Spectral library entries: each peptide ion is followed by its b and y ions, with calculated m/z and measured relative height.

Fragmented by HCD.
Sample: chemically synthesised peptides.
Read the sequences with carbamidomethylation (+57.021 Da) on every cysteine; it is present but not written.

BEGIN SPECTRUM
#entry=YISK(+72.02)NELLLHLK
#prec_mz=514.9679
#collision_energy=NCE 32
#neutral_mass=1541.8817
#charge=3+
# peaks
- 1266.742 | 44 = y10,
- 1179.710 | 23 = y9,
- 1033.556 | 20 = b8,
- 979.594 | 752 = y8,
- 920.472 | 43 = b7,
- 865.551 | 305 = y7,
- 807.388 | 261 = b6,
- 736.508 | 659 = y6,
- 698.895 | 25 = b11++,
- 690.417 | 259 = y11++,
- 678.346 | 219 = b5,
- 642.353 | 39 = b10++,
- 633.874 | 604 = y10++,
- 623.424 | 999 = y5,
- 590.358 | 108 = y9++,
- 573.824 | 28 = b9++,
- 564.303 | 98 = b4,
- 510.340 | 778 = y4,
- 460.740 | 19 = b7++,
- 404.198 | 84 = b6++,
- 397.256 | 905 = y3,
- 368.758 | 34 = y6++,
- 364.187 | 80 = b3,
- 339.676 | 87 = b5++,
- 312.216 | 53 = y5++,
- 282.655 | 27 = b4++,
- 277.155 | 362 = b2,
- 260.197 | 340 = y2,
- 147.113 | 461 = y1
END SPECTRUM

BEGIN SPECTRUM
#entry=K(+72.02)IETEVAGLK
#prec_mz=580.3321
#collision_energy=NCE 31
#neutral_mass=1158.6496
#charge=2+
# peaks
- 959.541 | 370 = y9,
- 846.457 | 999 = y8,
- 843.446 | 3 = b7,
- 772.409 | 55 = b6,
- 717.414 | 301 = y7,
- 616.366 | 90 = y6,
- 544.298 | 71 = b4,
- 487.324 | 157 = y5,
- 443.250 | 87 = b3,
- 423.732 | 44 = y8++,
- 388.255 | 214 = y4,
- 317.218 | 68 = y3,
- 314.207 | 217 = b2,
- 260.197 | 114 = y2,
- 244.166 | 116 = y5++,
- 147.113 | 366 = y1
END SPECTRUM

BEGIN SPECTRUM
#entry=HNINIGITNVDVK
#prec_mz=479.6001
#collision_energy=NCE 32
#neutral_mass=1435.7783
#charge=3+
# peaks
- 977.516 | 8 = b9,
- 958.557 | 8 = y9,
- 845.473 | 131 = y8,
- 788.451 | 69 = y7,
- 762.426 | 35 = b7,
- 675.367 | 224 = y6,
- 649.342 | 214 = b6,
- 592.320 | 41 = b5,
- 574.320 | 119 = y5,
- 479.236 | 999 = b4,
- 460.277 | 101 = y4,
- 365.193 | 110 = b3,
- 361.208 | 81 = y3,
- 338.187 | 10 = y6++,
- 325.174 | 93 = b6++,
- 296.664 | 47 = b5++,
- 287.663 | 6 = y5++,
- 252.109 | 119 = b2,
- 246.181 | 153 = y2,
- 240.122 | 71 = b4++,
- 147.113 | 209 = y1
END SPECTRUM

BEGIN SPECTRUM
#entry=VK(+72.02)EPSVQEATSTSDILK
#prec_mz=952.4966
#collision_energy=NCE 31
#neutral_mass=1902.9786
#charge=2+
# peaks
- 1804.917 | 1 = y16,
- 1644.796 | 2 = b15,
- 1604.801 | 167 = y15,
- 1531.712 | 3 = b14,
- 1475.759 | 764 = y14,
- 1378.706 | 72 = y13,
- 1329.653 | 31 = b12,
- 1291.674 | 86 = y12,
- 1228.606 | 1 = b11,
- 1192.606 | 221 = y11,
- 1141.573 | 5 = b10,
- 1064.547 | 190 = y10,
- 1040.526 | 7 = b9,
- 969.489 | 10 = b8,
- 935.504 | 333 = y9,
- 902.962 | 3 = y16++,
- 864.467 | 158 = y8,
- 840.446 | 10 = b7,
- 802.904 | 21 = y15++,
- 763.420 | 183 = y7,
- 738.383 | 247 = y14++,
- 712.388 | 30 = b6,
- 689.857 | 3 = y13++,
- 676.388 | 61 = y6,
- 646.341 | 6 = y12++,
- 613.319 | 48 = b5,
- 596.806 | 13 = y11++,
- 575.340 | 67 = y5,
- 571.290 | 7 = b10++,
- 526.287 | 5 = b4,
- 520.767 | 5 = b9++,
- 488.308 | 24 = y4,
- 485.248 | 5 = b8++,
- 429.234 | 722 = b3,
- 373.281 | 49 = y3,
- 300.192 | 999 = b2,
- 260.197 | 114 = y2,
- 147.113 | 81 = y1
END SPECTRUM

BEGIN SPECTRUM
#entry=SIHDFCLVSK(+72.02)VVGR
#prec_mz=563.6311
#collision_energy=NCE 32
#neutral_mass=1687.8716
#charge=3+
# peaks
- 929.578 | 20 = y8,
- 816.494 | 154 = y7,
- 744.885 | 9 = y12++,
- 717.425 | 999 = y6,
- 630.393 | 136 = y5,
- 600.278 | 70 = b5,
- 486.734 | 8 = b8++,
- 453.209 | 88 = b4,
- 430.277 | 337 = y4,
- 408.751 | 7 = y7++,
- 359.216 | 147 = y6++,
- 338.182 | 51 = b3,
- 331.209 | 233 = y3,
- 315.700 | 38 = y5++,
- 232.140 | 128 = y2,
- 215.642 | 11 = y4++,
- 201.123 | 116 = b2,
- 175.119 | 173 = y1,
- 166.108 | 3 = y3++
END SPECTRUM

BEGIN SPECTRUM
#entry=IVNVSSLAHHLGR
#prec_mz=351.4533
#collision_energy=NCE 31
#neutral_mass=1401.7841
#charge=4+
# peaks
- 977.528 | 7 = y9,
- 803.464 | 26 = y7,
- 690.379 | 169 = y6,
- 619.342 | 207 = y5,
- 595.823 | 29 = y11++,
- 538.802 | 59 = y10++,
- 489.267 | 399 = y9++,
- 482.283 | 403 = y4,
- 445.751 | 999 = y8++,
- 426.271 | 5 = b4,
- 410.231 | 11 = b12+++,
- 402.235 | 289 = y7++,
- 345.693 | 257 = y6++,
- 345.224 | 220 = y3,
- 327.203 | 288 = b3,
- 310.175 | 467 = y5++,
- 268.493 | 22 = y7+++,
- 241.645 | 61 = y4++,
- 232.140 | 75 = y2,
- 230.798 | 12 = y6+++,
- 213.160 | 312 = b2,
- 175.119 | 103 = y1
END SPECTRUM

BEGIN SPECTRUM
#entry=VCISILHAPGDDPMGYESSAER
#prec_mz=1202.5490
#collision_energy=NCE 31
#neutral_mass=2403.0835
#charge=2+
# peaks
- 1831.792 | 172 = y17,
- 1718.708 | 341 = y16,
- 1581.649 | 391 = y15,
- 1510.611 | 782 = y14,
- 1375.667 | 143 = b13,
- 1241.510 | 208 = y11,
- 1163.588 | 143 = b11,
- 1126.483 | 587 = y10,
- 991.539 | 78 = b9,
- 972.941 | 117 = y18++,
- 916.399 | 213 = y17++,
- 894.487 | 999 = b8,
- 841.369 | 49 = y7,
- 823.449 | 680 = b7,
- 753.858 | 29 = b14++,
- 686.391 | 255 = b6,
- 678.305 | 106 = y6,
- 549.263 | 70 = y5,
- 460.222 | 269 = b4,
- 373.190 | 59 = b3,
- 304.162 | 69 = y2,
- 260.106 | 77 = b2,
- 175.119 | 770 = y1
END SPECTRUM

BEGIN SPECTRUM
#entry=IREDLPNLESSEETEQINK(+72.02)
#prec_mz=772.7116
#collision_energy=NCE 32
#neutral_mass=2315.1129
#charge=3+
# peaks
- 1478.686 | 36 = y12,
- 1365.602 | 291 = y11,
- 1236.559 | 242 = y10,
- 1167.600 | 16 = b10,
- 1149.527 | 225 = y9,
- 1080.568 | 265 = b9,
- 1062.495 | 259 = y8,
- 1049.500 | 22 = b18++,
- 992.479 | 19 = b17++,
- 951.526 | 114 = b8,
- 933.452 | 268 = y7,
- 901.936 | 20 = y15++,
- 838.442 | 890 = b7,
- 807.386 | 56 = b14++,
- 804.410 | 364 = y6,
- 756.862 | 55 = b13++,
- 724.399 | 396 = b6,
- 703.362 | 241 = y5,
- 692.341 | 106 = b12++,
- 627.346 | 999 = b5,
- 584.304 | 292 = b10++,
- 574.320 | 78 = y4,
- 514.262 | 151 = b4,
- 476.267 | 362 = b8++,
- 419.725 | 97 = b7++,
- 402.709 | 92 = y6++,
- 362.703 | 67 = b6++,
- 333.177 | 68 = y2,
- 314.177 | 99 = b5++,
- 270.192 | 78 = b2,
- 110.071 | 779 = y1++
END SPECTRUM

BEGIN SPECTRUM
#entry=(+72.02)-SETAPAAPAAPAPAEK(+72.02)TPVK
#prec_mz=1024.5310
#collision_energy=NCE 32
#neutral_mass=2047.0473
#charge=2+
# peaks
- 1658.911 | 11 = y17,
- 1587.874 | 173 = y16,
- 1490.821 | 8 = y15,
- 1419.784 | 103 = y14,
- 1348.747 | 999 = y13,
- 1251.694 | 30 = y12,
- 1180.657 | 178 = y11,
- 1109.620 | 563 = y10,
- 1012.567 | 40 = y9,
- 941.530 | 138 = y8,
- 868.405 | 3 = b9,
- 844.477 | 12 = y7,
- 829.959 | 4 = y17++,
- 794.441 | 133 = y16++,
- 773.440 | 26 = y6,
- 710.396 | 89 = y14++,
- 700.315 | 133 = b7,
- 674.877 | 191 = y13++,
- 644.398 | 18 = y5,
- 629.278 | 57 = b6,
- 590.832 | 13 = y11++,
- 558.241 | 104 = b5,
- 555.314 | 46 = y10++,
- 461.188 | 477 = b4,
- 444.282 | 26 = y4,
- 390.151 | 268 = b3,
- 343.234 | 68 = y3,
- 289.103 | 93 = b2,
- 246.181 | 7 = y2,
- 160.060 | 20 = b1,
- 147.113 | 58 = y1
END SPECTRUM

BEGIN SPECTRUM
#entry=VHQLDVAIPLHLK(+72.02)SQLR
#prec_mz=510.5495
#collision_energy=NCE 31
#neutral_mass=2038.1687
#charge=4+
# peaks
- 970.557 | 5 = y16++,
- 953.553 | 5 = y7,
- 876.494 | 2 = b8,
- 816.494 | 12 = y6,
- 763.410 | 61 = b7,
- 703.410 | 23 = y5,
- 692.373 | 10 = b6,
- 638.890 | 13 = y10++,
- 593.304 | 19 = b5,
- 582.348 | 49 = y9++,
- 521.307 | 5 = y13+++,
- 512.968 | 8 = b13+++,
- 478.277 | 26 = b4,
- 477.280 | 49 = y7++,
- 408.568 | 3 = b11+++,
- 388.568 | 8 = y9+++,
- 382.208 | 2 = b7++,
- 365.193 | 10 = b3,
- 297.156 | 5 = b5++,
- 288.203 | 999 = y2,
- 237.135 | 22 = b2,
- 175.119 | 967 = y1
END SPECTRUM